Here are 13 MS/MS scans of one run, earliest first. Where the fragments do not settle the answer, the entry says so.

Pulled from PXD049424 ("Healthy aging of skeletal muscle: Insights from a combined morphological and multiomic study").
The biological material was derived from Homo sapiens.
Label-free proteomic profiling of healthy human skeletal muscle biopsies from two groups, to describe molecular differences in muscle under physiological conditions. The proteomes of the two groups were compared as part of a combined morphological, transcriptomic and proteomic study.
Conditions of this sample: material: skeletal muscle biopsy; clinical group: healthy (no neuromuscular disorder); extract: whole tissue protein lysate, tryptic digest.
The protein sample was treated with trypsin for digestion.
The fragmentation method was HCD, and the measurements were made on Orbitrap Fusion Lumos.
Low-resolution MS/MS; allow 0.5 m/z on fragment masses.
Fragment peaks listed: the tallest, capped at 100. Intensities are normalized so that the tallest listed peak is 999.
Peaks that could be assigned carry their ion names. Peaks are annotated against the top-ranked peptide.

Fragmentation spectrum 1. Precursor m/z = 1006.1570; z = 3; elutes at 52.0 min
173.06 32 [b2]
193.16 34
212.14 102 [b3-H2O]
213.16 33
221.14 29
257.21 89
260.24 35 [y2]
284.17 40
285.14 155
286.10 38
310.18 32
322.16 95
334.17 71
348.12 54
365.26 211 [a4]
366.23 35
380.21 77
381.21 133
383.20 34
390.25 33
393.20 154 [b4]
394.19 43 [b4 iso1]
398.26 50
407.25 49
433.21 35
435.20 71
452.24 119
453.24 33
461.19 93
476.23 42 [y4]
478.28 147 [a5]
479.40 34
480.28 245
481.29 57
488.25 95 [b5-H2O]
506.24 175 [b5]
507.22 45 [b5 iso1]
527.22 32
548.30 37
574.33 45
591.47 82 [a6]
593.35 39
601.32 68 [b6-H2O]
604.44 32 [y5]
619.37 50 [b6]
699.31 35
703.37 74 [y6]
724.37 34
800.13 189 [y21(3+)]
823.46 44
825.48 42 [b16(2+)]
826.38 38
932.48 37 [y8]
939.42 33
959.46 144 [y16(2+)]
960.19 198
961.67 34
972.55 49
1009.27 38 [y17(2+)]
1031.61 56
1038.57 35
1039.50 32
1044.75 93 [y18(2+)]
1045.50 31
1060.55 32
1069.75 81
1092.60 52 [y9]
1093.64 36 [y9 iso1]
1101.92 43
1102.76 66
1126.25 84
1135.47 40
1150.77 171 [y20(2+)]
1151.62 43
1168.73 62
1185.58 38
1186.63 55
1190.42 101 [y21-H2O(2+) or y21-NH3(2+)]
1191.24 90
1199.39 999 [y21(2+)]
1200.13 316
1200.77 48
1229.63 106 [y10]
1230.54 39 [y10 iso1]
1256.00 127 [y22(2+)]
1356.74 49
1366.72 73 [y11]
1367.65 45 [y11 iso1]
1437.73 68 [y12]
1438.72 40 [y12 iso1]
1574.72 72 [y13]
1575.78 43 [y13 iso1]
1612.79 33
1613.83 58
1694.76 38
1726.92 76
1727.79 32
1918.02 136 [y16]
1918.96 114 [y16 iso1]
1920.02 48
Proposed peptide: ATGYILPPDAVPFVHAHHC[Carbamidomethyl]NDVQSELK isolated at M+1
ID confidence: long shot, 30%
Runners-up: none found

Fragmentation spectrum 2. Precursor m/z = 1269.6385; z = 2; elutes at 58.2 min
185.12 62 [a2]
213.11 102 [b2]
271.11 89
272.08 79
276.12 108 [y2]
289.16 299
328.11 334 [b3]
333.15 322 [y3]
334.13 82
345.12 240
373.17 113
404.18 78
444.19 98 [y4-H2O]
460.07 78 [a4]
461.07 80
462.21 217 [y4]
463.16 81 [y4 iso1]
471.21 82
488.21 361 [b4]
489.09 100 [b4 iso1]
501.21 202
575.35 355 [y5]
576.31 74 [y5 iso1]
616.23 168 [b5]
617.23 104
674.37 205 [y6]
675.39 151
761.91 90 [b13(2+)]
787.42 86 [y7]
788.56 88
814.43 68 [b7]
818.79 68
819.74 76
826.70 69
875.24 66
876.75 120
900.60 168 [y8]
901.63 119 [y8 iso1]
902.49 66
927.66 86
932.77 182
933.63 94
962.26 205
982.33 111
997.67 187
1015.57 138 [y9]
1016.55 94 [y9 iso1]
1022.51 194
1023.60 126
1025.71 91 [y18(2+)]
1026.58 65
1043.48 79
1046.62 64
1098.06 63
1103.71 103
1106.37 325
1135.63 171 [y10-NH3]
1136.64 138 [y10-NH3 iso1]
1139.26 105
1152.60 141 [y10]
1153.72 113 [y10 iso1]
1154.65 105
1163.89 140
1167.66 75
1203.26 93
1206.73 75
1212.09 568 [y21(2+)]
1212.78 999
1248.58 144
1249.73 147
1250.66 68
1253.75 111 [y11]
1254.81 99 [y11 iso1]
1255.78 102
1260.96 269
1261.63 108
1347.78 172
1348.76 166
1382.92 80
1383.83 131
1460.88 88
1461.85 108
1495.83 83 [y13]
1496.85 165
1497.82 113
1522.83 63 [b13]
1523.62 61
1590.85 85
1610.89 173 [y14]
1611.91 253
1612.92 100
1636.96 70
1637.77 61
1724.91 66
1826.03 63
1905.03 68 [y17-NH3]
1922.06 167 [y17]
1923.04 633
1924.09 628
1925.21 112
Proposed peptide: DPDC[Carbamidomethyl]KPTIDLETHDIIVIEGEK isolated at M+1
ID confidence: very likely, 90%
Runners-up: none found

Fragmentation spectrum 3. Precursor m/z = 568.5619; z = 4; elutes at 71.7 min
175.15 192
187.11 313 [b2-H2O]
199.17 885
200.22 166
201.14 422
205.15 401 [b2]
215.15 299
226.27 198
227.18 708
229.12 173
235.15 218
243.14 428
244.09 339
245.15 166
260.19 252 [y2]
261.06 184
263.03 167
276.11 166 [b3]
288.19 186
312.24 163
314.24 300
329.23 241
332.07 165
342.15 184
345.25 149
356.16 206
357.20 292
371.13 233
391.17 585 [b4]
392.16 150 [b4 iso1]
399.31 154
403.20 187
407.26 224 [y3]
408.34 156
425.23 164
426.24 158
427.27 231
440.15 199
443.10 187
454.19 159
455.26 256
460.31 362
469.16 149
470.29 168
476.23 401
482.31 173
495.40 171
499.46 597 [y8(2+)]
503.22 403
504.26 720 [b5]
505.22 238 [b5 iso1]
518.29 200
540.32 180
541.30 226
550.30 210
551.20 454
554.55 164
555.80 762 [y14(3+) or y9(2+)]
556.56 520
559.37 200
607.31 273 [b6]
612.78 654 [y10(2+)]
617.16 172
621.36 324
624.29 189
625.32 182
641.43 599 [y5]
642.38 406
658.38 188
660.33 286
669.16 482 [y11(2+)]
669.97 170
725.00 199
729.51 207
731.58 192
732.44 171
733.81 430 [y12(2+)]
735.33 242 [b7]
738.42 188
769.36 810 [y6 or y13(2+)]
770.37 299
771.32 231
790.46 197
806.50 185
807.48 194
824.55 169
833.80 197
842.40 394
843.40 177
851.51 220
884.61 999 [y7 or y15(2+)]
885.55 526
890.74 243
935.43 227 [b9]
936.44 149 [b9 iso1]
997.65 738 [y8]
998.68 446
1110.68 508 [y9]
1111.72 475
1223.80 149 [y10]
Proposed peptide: FGADICQAELIIIDKPHFIK
ID confidence: near certain, 99%
Runners-up: none found

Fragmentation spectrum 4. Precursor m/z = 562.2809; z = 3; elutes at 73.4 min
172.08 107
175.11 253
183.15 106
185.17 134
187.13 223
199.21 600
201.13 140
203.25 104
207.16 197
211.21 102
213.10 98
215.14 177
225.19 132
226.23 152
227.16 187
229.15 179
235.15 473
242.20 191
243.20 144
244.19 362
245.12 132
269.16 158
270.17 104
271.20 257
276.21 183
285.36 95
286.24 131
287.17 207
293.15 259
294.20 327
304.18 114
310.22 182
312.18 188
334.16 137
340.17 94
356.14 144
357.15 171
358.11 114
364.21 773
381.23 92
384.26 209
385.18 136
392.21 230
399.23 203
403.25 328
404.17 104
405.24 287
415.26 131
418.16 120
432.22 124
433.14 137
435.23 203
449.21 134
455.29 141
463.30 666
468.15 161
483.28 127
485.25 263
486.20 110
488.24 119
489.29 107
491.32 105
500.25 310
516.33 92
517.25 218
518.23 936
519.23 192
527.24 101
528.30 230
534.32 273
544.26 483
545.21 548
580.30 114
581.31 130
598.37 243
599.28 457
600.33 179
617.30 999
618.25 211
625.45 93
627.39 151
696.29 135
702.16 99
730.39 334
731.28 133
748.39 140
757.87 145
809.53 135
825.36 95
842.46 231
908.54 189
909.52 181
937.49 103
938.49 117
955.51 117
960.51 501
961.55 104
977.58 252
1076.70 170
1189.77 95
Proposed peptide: unidentified

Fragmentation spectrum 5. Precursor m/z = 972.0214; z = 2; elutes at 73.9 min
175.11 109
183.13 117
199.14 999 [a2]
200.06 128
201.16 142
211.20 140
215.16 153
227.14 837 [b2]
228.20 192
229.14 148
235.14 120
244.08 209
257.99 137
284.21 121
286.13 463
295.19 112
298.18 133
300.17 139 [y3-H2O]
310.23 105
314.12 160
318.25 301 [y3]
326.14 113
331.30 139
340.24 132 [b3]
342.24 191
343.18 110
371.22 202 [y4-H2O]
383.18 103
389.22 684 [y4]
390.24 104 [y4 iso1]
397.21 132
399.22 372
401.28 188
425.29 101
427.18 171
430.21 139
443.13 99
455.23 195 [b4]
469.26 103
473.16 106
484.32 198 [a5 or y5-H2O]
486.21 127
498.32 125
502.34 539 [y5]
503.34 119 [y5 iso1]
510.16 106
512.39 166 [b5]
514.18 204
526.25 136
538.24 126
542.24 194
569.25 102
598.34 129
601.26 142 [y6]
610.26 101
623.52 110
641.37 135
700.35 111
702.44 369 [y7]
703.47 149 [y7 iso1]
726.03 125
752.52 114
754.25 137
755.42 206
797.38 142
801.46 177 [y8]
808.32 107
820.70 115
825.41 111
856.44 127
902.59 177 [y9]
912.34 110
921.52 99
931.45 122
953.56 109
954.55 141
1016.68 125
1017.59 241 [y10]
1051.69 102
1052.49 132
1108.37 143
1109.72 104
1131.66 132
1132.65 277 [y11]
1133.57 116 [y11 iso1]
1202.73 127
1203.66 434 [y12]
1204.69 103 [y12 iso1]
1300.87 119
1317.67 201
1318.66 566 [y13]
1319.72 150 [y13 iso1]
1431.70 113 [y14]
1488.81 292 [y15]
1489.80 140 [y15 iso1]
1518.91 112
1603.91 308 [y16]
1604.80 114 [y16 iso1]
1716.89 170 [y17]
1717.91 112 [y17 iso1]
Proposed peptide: IILDGLDADN[Deamidated]TVTVIAGNK
ID confidence: very likely, 95%
Runners-up: none found

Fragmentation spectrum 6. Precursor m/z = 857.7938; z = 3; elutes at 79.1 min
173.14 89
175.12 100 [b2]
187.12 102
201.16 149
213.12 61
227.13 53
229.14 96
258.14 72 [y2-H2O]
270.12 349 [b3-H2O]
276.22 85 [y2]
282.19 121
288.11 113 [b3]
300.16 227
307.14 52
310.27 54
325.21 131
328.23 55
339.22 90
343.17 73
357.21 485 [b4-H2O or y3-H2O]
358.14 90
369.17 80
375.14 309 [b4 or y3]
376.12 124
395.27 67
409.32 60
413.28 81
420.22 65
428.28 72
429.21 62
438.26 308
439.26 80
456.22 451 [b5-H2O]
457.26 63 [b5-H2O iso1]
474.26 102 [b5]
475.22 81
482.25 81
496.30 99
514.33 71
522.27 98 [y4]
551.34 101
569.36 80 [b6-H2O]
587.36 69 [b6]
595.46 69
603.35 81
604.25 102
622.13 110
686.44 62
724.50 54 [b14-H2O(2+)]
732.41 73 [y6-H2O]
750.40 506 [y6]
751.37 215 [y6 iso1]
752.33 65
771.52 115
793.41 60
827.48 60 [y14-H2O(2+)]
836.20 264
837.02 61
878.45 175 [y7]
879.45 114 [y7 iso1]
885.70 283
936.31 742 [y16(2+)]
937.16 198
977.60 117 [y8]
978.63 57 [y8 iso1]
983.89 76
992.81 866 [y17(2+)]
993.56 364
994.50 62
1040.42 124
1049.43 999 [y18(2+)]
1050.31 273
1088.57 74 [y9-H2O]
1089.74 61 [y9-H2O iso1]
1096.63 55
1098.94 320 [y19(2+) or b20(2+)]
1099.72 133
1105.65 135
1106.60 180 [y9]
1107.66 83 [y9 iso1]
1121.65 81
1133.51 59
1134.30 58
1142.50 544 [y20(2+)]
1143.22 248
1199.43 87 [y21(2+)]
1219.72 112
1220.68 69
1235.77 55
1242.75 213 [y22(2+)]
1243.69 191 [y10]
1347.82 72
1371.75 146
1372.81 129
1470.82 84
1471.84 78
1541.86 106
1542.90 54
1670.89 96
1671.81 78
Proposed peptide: SSISVILTVEAVEHQ[Deamidated]VKPMFVEK
ID confidence: toss-up, 60%
Runners-up: none found

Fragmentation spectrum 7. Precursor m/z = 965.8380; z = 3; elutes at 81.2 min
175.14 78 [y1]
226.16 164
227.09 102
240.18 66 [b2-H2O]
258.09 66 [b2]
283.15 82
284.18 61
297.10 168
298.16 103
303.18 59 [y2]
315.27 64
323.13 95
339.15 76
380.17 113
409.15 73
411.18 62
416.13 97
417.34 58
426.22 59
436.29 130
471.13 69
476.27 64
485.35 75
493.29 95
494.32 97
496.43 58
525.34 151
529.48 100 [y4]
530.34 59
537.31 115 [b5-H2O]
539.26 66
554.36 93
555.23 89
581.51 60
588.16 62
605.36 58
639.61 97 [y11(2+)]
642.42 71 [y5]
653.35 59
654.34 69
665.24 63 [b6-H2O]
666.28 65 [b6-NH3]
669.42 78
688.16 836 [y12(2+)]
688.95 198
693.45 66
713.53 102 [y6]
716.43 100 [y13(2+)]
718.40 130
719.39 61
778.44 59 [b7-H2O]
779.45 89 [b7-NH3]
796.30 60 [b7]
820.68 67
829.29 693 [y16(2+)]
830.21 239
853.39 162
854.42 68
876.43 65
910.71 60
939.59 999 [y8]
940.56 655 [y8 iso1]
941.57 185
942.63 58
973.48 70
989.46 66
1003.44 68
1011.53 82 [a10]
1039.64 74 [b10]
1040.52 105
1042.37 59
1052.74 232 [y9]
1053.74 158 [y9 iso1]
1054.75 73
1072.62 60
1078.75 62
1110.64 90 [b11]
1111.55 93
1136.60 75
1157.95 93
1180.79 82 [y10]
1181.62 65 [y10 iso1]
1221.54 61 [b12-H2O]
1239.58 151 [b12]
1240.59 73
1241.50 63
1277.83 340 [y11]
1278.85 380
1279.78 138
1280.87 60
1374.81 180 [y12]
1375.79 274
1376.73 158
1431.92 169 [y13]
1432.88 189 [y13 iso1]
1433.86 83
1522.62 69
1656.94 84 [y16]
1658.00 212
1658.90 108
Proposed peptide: EQEPAQLN[Deamidated]GAAEPGAGPPQLPEALLLQR
ID confidence: very likely, 85%
Runners-up: EQEPAQLNGAAEPGAGPPQLPEALLLQR isolated at M+1 - long shot, 10%

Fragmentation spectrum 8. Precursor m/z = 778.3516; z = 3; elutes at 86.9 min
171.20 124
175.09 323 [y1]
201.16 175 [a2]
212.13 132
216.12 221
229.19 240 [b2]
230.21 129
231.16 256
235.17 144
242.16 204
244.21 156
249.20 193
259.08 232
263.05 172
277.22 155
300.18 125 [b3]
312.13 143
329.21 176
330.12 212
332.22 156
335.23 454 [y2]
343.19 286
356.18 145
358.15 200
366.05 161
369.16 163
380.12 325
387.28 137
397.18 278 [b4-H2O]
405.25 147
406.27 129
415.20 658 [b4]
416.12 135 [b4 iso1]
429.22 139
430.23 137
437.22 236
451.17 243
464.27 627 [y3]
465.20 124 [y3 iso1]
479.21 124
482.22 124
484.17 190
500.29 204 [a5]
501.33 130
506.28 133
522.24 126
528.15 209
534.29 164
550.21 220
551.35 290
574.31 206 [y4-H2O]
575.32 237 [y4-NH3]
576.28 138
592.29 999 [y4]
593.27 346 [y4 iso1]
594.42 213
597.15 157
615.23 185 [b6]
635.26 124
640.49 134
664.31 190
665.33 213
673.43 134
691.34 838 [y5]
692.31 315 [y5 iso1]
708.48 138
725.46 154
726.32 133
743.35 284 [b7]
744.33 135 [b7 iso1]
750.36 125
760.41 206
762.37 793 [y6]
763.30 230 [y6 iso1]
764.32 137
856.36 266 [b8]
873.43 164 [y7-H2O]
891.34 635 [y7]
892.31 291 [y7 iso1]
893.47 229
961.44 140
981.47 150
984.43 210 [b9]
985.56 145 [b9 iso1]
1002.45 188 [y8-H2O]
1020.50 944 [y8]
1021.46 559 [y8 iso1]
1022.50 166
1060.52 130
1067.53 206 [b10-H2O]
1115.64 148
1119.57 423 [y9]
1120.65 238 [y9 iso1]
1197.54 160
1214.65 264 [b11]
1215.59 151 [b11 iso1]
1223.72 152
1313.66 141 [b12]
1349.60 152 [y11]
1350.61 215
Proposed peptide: MD[Dehydrated]ADLSQLQTEVEEAVQEC[Carbamidomethyl]R
ID confidence: likely, 80%
Runners-up: MDAD[Dehydrated]LSQLQTEVEEAVQEC[Carbamidomethyl]R - long shot, 5%
Too few site-determining ions to place the modification firmly.

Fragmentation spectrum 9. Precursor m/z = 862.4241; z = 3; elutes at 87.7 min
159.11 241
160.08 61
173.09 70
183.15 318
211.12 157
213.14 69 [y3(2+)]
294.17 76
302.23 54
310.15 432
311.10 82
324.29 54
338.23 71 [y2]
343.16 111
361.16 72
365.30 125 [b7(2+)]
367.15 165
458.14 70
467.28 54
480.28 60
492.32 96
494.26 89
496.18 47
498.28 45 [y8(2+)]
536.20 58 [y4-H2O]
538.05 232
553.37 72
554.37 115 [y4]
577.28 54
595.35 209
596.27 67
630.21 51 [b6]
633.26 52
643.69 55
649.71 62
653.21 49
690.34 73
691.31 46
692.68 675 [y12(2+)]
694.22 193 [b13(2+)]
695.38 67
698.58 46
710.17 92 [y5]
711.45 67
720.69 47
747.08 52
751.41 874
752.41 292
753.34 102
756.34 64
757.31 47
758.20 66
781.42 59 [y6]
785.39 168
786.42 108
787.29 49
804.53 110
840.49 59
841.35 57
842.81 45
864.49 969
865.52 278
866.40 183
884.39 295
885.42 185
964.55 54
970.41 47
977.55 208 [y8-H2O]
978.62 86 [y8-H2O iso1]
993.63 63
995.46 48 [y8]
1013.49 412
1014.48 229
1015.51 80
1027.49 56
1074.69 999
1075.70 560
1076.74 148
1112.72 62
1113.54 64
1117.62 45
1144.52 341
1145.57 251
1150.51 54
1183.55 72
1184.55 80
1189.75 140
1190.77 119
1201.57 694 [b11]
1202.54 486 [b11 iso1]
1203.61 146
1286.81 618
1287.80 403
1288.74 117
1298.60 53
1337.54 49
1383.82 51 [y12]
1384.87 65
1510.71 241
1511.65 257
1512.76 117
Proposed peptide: AGDTREVPVYIGEDSTIARESYR isolated at M+1
ID confidence: very likely, 95%
Runners-up: none found

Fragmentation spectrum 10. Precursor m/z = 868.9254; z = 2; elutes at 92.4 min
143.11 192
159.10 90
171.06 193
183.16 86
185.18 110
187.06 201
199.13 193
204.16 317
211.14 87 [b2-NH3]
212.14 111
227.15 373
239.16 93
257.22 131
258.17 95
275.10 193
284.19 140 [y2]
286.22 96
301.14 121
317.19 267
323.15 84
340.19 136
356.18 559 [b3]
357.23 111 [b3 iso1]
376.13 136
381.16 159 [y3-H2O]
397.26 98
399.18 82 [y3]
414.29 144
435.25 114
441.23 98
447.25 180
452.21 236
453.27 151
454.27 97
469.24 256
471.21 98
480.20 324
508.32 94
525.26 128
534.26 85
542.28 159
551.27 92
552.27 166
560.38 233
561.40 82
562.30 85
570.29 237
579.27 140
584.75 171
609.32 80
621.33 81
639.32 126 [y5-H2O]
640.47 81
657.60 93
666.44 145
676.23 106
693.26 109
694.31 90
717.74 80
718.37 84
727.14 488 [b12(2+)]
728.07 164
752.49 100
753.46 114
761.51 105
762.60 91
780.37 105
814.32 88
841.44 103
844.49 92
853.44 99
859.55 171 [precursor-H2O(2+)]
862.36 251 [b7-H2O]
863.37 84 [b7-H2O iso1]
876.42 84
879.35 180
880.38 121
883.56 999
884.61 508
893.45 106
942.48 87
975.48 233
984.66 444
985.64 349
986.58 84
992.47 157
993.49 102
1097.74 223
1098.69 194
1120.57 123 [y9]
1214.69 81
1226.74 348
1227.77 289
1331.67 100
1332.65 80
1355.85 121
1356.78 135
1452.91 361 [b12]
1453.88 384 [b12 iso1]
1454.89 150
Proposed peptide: KVKEMTYQAEEDHK isolated at M+1
ID confidence: very likely, 95%
Runners-up: none found

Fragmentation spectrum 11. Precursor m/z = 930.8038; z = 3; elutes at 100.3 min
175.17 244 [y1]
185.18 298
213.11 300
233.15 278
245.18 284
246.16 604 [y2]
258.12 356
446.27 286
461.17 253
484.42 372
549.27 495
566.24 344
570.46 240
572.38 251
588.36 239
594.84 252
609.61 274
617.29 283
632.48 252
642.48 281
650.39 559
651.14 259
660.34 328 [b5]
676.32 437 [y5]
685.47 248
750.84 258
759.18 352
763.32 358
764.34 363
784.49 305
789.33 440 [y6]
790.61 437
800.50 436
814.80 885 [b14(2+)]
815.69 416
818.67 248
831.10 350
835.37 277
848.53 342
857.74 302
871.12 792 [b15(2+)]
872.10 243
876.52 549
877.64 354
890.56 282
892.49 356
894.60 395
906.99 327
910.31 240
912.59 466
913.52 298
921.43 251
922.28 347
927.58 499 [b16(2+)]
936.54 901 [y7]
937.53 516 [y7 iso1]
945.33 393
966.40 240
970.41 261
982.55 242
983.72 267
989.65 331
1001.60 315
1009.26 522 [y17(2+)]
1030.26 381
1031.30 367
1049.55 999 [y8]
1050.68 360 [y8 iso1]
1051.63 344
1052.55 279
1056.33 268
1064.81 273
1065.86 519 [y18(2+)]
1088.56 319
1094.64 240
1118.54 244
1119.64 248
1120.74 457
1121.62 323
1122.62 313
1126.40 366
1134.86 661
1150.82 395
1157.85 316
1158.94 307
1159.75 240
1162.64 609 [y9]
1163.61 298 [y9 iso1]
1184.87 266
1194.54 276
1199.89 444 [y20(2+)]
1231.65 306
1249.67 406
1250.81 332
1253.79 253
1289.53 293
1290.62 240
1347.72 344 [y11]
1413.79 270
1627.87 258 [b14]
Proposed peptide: YDIMHLRPMGDLGQLLFLEWDAR isolated at M+1
ID confidence: near certain, 98%
Runners-up: none found

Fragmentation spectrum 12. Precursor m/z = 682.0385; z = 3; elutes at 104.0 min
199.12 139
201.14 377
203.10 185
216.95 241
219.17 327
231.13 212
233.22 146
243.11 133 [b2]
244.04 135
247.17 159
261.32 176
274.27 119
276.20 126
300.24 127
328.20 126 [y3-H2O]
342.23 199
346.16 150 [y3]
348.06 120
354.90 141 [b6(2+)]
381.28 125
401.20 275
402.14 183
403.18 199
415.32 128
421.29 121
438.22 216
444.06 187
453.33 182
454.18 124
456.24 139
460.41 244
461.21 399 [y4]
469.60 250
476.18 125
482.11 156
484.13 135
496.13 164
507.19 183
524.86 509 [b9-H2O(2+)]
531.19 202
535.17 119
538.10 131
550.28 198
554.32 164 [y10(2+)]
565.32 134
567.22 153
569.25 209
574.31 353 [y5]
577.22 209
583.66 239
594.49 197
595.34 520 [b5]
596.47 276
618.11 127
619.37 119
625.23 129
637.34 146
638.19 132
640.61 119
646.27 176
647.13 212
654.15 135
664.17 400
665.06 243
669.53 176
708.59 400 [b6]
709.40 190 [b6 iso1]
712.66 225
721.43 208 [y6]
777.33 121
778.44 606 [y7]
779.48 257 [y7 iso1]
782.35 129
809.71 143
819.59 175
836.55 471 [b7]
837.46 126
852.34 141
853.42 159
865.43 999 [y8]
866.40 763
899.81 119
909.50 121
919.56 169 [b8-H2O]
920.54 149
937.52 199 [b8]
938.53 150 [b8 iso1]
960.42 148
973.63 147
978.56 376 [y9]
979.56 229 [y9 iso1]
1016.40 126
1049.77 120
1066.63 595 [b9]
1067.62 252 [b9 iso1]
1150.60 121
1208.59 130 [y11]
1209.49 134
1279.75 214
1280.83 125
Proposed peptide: ELKE[Dehydrated]LLQTELSGFLDAQK
ID confidence: likely, 70%
Runners-up: E[Dehydrated]LKELLQTELSGFLDAQK - long shot, 15%
Too few site-determining ions to place the modification firmly.

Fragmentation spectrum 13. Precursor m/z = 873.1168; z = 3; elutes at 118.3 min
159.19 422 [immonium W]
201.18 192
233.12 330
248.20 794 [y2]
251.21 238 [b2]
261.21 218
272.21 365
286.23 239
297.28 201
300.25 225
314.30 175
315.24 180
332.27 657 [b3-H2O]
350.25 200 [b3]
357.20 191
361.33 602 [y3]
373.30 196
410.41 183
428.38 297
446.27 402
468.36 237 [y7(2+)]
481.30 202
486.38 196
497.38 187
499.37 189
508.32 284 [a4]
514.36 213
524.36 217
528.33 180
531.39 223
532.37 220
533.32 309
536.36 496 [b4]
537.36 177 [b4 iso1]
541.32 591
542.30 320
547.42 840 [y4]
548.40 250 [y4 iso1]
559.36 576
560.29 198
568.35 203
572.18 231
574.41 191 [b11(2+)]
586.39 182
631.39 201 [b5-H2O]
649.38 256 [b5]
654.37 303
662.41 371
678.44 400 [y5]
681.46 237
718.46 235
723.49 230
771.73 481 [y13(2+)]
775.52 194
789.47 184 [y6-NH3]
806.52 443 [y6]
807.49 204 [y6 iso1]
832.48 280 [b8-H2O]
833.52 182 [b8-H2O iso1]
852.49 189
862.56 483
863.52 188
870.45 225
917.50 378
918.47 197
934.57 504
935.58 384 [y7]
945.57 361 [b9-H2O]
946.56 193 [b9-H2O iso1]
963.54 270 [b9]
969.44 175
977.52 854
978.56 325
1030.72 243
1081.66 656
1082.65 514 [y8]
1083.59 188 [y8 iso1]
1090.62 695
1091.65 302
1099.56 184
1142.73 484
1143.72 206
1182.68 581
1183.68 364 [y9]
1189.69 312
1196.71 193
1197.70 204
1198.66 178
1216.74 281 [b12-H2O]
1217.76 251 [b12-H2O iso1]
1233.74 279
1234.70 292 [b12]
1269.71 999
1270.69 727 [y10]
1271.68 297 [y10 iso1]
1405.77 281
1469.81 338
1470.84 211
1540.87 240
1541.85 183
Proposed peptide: YSVWIGGSILASLSTFQ[Deamidated]QMWITK
ID confidence: toss-up, 45%
Runners-up: YSVWIGGSILASLSTFQQ[Deamidated]MWITK - long shot, 35%; YSVWIGGSILASLSTFQQMWITK isolated at M+1 - long shot, 10%